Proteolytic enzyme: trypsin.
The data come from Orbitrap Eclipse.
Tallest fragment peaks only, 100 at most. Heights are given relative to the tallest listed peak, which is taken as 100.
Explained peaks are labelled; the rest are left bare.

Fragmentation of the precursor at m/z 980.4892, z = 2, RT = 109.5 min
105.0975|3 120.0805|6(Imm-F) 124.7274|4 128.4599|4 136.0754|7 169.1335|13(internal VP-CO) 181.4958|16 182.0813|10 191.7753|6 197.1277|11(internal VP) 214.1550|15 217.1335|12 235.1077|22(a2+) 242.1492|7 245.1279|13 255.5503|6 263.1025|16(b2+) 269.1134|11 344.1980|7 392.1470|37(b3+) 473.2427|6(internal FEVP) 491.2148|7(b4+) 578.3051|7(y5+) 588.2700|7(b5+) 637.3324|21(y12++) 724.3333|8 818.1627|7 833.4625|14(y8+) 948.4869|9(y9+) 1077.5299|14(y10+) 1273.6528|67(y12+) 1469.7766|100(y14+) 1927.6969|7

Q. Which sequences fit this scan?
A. DFEVPVPVEDAALANFAR (90%)

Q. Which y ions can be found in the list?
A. y5, y8, y9, y10, y12 and y14.